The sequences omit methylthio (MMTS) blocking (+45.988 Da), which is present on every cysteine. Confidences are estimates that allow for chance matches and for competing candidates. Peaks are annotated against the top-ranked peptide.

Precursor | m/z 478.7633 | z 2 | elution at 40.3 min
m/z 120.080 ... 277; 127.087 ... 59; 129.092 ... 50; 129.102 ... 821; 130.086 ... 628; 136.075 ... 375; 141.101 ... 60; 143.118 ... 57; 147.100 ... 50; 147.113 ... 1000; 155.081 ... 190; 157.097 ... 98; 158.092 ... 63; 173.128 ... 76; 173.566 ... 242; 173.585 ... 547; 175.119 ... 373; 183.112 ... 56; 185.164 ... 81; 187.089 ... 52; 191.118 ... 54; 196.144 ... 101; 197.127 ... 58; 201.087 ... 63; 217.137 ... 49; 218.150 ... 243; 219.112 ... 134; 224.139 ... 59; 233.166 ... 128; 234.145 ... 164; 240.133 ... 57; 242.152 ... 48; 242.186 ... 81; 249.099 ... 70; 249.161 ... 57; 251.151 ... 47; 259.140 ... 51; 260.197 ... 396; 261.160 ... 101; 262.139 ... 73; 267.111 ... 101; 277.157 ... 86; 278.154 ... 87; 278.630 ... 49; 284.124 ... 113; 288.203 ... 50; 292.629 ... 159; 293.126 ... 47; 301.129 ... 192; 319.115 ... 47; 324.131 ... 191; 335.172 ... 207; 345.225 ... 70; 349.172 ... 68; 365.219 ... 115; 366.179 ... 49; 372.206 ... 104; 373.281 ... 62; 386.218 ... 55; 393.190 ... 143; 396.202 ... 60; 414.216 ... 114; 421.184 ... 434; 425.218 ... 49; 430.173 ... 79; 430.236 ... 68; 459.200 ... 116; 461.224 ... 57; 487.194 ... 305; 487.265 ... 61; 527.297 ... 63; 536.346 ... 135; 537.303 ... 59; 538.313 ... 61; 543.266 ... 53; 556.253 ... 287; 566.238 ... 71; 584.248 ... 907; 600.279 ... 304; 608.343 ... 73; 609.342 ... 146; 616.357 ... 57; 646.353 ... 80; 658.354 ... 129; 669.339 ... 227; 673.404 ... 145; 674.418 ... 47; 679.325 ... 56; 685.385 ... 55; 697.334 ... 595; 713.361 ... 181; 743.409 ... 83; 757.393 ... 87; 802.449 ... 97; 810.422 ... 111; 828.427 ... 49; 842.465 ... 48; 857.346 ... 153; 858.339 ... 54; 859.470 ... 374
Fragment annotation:
y1 +K	147.113
y2 +I	260.197
y3 +I	373.281
y4 +Y	536.346
y5 +H	673.404
y6 +E	802.449
y7 +G	859.470
y7²⁺	430.236
b2 +PG	155.081
b3 +E	284.124
b4 +H	421.184
b5 +Y	584.248
b5²⁺	292.629
b6 +I	697.334
b6²⁺	349.172
b7 +I	810.422
y1-H2O	129.102
y1-NH3	130.086
y2-H2O	242.186
b5-H2O	566.238
b6-H2O	679.325
a2	127.087
a4	393.190
a5	556.253
a6	669.339
GEH internal	324.131
HYI internal	414.216
EHY internal	430.173
GEHY internal	487.194
HYII internal	527.297
Y immonium	136.075
Putative IDs:
#1 PGEHYIIK 99%
Modifications: none
Molecular formula: C45H69N11O12
Calculated mass: 955.5127 Da
Mass error: -0.7 ppm
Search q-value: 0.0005
Observed mass: 955.512 Da
Specificity: one end was not made by the enzyme
Order not fixed by the main ion series: none

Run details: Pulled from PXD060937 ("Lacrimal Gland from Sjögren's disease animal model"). The material is from Mus musculus. Conditions of this sample: material: lacrimal gland; strain: BALB/c; health: healthy control; time: 38 weeks of age; extract: urea lysate, S-Trap tryptic digest. Proteolysis: trypsin. Run on Orbitrap Fusion ETD, fragmented with HCD.